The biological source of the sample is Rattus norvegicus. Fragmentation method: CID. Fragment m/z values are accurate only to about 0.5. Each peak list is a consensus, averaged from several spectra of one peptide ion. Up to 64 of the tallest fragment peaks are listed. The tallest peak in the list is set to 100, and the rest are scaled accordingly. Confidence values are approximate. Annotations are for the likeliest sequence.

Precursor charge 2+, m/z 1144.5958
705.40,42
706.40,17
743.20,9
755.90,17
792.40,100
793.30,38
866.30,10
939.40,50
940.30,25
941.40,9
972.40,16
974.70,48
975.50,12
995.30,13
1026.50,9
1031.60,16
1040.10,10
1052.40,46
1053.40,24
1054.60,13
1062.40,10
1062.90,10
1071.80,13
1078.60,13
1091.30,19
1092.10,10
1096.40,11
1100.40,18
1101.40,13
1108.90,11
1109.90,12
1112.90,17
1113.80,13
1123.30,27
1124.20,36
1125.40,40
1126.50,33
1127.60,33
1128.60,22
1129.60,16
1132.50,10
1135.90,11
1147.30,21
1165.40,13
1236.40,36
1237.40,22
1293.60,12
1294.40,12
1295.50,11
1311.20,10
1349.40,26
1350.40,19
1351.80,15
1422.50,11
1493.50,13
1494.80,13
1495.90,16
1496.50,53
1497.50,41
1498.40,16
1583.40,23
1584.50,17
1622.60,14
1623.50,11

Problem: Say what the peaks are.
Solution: 705.40 is y6 | 792.40 is y7 +S | 939.40 is y8 +M(+15.99) | 1052.40 is y9 +L | 1165.40 is y10 +I | 1293.60 is y11 +Q | 1422.50 is y12 +E | 1493.50 is y13 +A | 1622.60 is y14 +E | 974.70 is y17++ +PEV | 866.30 is b8 | 995.30 is b9 +E | 1123.30 is b10 +Q | 1236.40 is b11 +I | 1349.40 is b12 +L | 1496.50 is b13 +M(+15.99) | 1583.40 is b14 +S | 706.40 is y6 isotope | 793.30 is y7 isotope | 940.30 is y8 isotope | 1053.40 is y9 isotope | 1237.40 is b11 isotope | 1294.40 is y11 isotope | 1350.40 is b12 isotope | 1497.50 is b13 isotope | 1584.50 is b14 isotope | 1623.50 is y14 isotope

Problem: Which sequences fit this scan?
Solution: LLNPEVEAEQILM(+15.99)SPNSFIK, probability 99%

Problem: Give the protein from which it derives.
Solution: Nuclear pore membrane glycoprotein 210 (Nup210, P11654), residues 1288 to 1307.